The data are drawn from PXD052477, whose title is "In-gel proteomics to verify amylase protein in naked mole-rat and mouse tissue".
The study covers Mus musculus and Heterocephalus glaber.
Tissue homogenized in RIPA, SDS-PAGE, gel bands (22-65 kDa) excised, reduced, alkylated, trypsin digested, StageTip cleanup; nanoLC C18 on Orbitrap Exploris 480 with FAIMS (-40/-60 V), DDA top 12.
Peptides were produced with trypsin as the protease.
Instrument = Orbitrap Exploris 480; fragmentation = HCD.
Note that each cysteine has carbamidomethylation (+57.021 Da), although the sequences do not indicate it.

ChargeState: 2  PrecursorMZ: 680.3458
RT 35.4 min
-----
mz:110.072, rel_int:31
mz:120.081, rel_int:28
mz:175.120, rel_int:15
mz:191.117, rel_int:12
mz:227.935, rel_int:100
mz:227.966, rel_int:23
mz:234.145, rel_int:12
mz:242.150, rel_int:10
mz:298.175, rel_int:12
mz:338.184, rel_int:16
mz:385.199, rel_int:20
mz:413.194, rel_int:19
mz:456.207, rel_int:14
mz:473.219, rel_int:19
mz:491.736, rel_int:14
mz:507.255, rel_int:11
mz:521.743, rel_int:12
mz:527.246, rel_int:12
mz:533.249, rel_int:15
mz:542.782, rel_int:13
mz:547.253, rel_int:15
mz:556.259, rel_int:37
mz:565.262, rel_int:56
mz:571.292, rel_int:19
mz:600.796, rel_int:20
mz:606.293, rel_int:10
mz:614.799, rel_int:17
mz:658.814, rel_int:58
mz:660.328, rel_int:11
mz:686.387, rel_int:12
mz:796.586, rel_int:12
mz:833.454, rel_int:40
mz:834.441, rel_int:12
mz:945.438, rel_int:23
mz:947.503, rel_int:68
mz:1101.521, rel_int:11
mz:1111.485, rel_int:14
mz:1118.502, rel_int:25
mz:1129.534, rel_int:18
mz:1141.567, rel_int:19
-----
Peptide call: FAGHNFRN[+0.9840]PSVL
Confidence in the match: confident, 99%
Modifications: deamidation on N8
Molecular formula: C62H90N18O17
Monoisotopic mass: 1358.6731 Da
Precursor mass error: +2.9 ppm
Bond coverage: 9 of 11
Order not shown by the fragments: F1-A2, R7-N8
Assigned peaks: 686.387 [y6], 833.454 [y7], 947.503 [y8], 542.782 [y9^2], 1141.567 [y10], 571.292 [y10^2], 413.194 [b4], 527.246 [b5], 945.438 [b8], 473.219 [b8^2], 521.743 [b9^2], 1129.534 [b10], 565.262 [b10^2], 614.799 [b11^2], 556.259 [b10-18^2], 606.293 [b11-17^2], 191.117 [a2], 385.199 [a4], 1101.521 [a10], 533.249 [int(NFRN[+0.9840])], 110.072 [imm. H], 120.081 [imm. F]